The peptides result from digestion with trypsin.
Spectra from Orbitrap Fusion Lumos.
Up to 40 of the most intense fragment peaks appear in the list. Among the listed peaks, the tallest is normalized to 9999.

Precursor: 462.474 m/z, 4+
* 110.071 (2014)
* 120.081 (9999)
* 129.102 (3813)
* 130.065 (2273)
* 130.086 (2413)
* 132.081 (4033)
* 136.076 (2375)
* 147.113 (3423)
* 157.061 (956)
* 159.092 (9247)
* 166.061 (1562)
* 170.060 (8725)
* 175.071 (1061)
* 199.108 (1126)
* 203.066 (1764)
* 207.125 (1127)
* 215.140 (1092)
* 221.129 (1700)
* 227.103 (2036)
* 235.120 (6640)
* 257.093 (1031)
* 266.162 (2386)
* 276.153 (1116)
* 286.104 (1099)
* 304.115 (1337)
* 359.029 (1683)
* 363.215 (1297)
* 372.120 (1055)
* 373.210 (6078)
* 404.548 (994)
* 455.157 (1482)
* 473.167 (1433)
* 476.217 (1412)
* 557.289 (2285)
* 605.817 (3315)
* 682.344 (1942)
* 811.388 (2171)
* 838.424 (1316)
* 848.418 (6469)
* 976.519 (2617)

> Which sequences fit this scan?
1) WSDTFPHKPNYTPEK (99%)

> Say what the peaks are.
y1 147.113 | y2 276.153 | y3 373.210 | y7 848.418 | y8 976.519 | y9^2 557.289 | y10^2 605.817 | y1-H2O 129.102 | y1-NH3 130.086 | int SD-CO 175.071 | int TP 199.108 | int SD 203.066 | int PH-CO 207.125 | int PE 227.103 | int PH 235.120 | int HK 266.162 | int SDT-H2O 286.104 | int SDT 304.115 | int PHK 363.215 | int PNYT 476.217 | immonium H 110.071 | immonium F 120.081 | immonium Y 136.076 | immonium W 159.092

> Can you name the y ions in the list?
y1, y2, y3, y7, y8, y9 and y10.

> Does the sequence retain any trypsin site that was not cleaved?
There are none.

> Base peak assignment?
Ion immonium F is the peak at m/z 120.081: the immonium ion of phenylalanine.